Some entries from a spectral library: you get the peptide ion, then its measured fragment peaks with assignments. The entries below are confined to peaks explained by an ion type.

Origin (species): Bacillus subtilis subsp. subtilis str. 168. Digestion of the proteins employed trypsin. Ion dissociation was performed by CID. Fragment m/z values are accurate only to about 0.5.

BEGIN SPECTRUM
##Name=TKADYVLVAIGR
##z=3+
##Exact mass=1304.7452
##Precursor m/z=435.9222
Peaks
1. pic 175.15 intensité 0.140 (y1)
2. pic 232.10 intensité 0.194 (y2)
3. pic 258.25 intensité 0.206 (y5++)
4. pic 314.76 intensité 0.177 (y6++)
5. pic 339.79 intensité 0.134 (b6++)
6. pic 345.31 intensité 0.356 (y3)
7. pic 387.44 intensité 0.145 (b7-H2O++)
8. pic 396.35 intensité 0.401 (b7++)
9. pic 416.20 intensité 1.000 (b4 or y4)
10. pic 445.88 intensité 0.374 (y8++ or b8++)
11. pic 481.33 intensité 0.399 (b9++)
12. pic 515.40 intensité 0.562 (y5)
13. pic 537.91 intensité 0.403 (b10++)
14. pic 566.39 intensité 0.119 (b11++)
15. pic 628.51 intensité 0.170 (y6)
16. pic 678.51 intensité 0.301 (b6)
17. pic 791.46 intensité 0.234 (b7)
END SPECTRUM
Confidence in the match: 99%

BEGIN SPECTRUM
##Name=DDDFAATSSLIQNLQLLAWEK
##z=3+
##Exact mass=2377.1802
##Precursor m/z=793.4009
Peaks
1. pic 462.37 intensité 0.633 (y3)
2. pic 533.34 intensité 1.000 (y4)
3. pic 534.41 intensité 0.223 (y4 iso1)
4. pic 622.19 intensité 0.226 (y10++)
5. pic 635.29 intensité 0.433 (b6)
6. pic 646.46 intensité 0.745 (y5)
7. pic 678.52 intensité 0.322 (y11++)
8. pic 735.13 intensité 0.174 (y12++)
9. pic 736.38 intensité 0.370 (b7)
10. pic 759.42 intensité 0.505 (y6)
11. pic 778.48 intensité 0.195 (y13++)
12. pic 822.33 intensité 0.351 (y14++)
13. pic 863.71 intensité 0.190 (y15-H2O++)
14. pic 867.14 intensité 0.645 (b16++)
15. pic 872.98 intensité 0.656 (y15++)
16. pic 887.71 intensité 0.529 (y7)
17. pic 888.75 intensité 0.169 (y7 iso1)
18. pic 908.10 intensité 0.476 (y16++)
19. pic 923.55 intensité 0.236 (b17++)
20. pic 934.83 intensité 0.152 (y17-H2O++)
21. pic 943.86 intensité 0.731 (y17++)
22. pic 959.35 intensité 0.492 (b18++)
23. pic 1052.13 intensité 0.153 (b19++)
24. pic 1114.81 intensité 0.179 (y9)
25. pic 1136.74 intensité 0.316 (b11)
END SPECTRUM
Confidence in the match: 99%

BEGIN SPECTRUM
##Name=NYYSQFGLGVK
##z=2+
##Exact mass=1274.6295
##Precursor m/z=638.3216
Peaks
1. pic 229.14 intensité 0.060 (y2-NH3)
2. pic 250.07 intensité 0.206 (a2)
3. pic 278.13 intensité 0.180 (b2)
4. pic 303.25 intensité 0.088 (y3)
5. pic 424.17 intensité 0.040 (b3-NH3)
6. pic 441.15 intensité 0.266 (b3)
7. pic 473.29 intensité 0.102 (y5)
8. pic 528.16 intensité 0.106 (b4)
9. pic 581.34 intensité 0.087 (y10++)
10. pic 620.53 intensité 0.450 (y6)
11. pic 621.37 intensité 0.123 (y6 iso1)
12. pic 629.34 intensité 0.654 (prec-H2O++)
13. pic 748.50 intensité 0.131 (y7)
14. pic 803.46 intensité 0.046 (b6)
15. pic 835.59 intensité 0.582 (y8)
16. pic 956.54 intensité 0.055 (b8-NH3)
17. pic 998.59 intensité 1.000 (y9)
18. pic 1112.56 intensité 0.098 (b10-NH3)
19. pic 1129.52 intensité 0.114 (b10)
END SPECTRUM
Confidence in the match: 99%

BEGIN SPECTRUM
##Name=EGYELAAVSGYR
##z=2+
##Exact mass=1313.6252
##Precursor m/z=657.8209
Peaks
1. pic 332.19 intensité 0.053 (b3-H2O)
2. pic 338.19 intensité 0.045 (y2)
3. pic 350.15 intensité 0.041 (b3)
4. pic 395.20 intensité 0.370 (y3)
5. pic 461.22 intensité 0.167 (b4-H2O)
6. pic 464.35 intensité 0.043 (y4-H2O)
7. pic 479.23 intensité 0.058 (b4)
8. pic 482.28 intensité 1.000 (y4)
9. pic 564.83 intensité 0.040 (y10++)
10. pic 574.33 intensité 0.248 (b5-H2O)
11. pic 575.34 intensité 0.057 (b5-H2O iso1)
12. pic 581.39 intensité 0.630 (y5)
13. pic 592.31 intensité 0.194 (b5)
14. pic 634.37 intensité 0.040 (y6-H2O)
15. pic 635.33 intensité 0.125 (y6-NH3 or a6)
16. pic 645.34 intensité 0.336 (b6-H2O)
17. pic 648.87 intensité 0.305 (prec-H2O++)
18. pic 652.40 intensité 0.487 (y6)
19. pic 716.40 intensité 0.384 (b7-H2O)
20. pic 723.45 intensité 0.823 (y7)
21. pic 734.46 intensité 0.215 (b7)
22. pic 805.46 intensité 0.059 (a8)
23. pic 815.49 intensité 0.238 (b8-H2O)
24. pic 833.40 intensité 0.416 (b8)
25. pic 834.21 intensité 0.041 (b8 iso1)
26. pic 836.49 intensité 0.269 (y8)
27. pic 902.43 intensité 0.132 (b9-H2O)
28. pic 920.56 intensité 0.194 (b9)
29. pic 965.60 intensité 0.155 (y9)
END SPECTRUM
Confidence in the match: 99%